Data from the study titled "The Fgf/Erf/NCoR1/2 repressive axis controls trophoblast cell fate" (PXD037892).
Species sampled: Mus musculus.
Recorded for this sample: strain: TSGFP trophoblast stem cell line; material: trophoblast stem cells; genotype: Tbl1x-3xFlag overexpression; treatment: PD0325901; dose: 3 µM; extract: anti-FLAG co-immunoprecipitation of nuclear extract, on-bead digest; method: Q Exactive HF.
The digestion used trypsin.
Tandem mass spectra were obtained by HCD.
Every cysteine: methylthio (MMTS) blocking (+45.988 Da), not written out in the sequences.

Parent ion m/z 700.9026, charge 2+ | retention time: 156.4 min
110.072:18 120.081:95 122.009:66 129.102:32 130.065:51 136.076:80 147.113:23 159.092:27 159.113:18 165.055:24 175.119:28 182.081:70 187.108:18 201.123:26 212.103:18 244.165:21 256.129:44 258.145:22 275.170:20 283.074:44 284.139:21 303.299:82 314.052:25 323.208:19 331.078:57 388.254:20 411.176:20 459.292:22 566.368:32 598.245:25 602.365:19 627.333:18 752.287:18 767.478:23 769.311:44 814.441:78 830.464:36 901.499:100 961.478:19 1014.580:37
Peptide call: VSSLLAELEAIQK
Conf.: very high
Modifications: none | Molecular formula: C62H109N15O21 | Calculated mass: 1399.7922 Da | Precursor mass error: -1.1 ppm | Explained intensity: 27% | Backbone bonds with an ion: 8 of 12 | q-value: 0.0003 | Source protein: Transcription termination factor 2 (Ttf2, Q5NC05) | Species: Mus musculus | Measured neutral mass: 1399.791 Da
Marked peaks: 147.113 y1 +K, 275.170 y2 +Q, 388.254 y3 +I, 459.292 y4 +A, 830.464 y7 +ELE, 901.499 y8 +A, 1014.580 y9 +L, 187.108 b2 +VS, 129.102 y1-H2O, 258.145 y2-NH3, 256.129 b3-H2O, 159.113 a2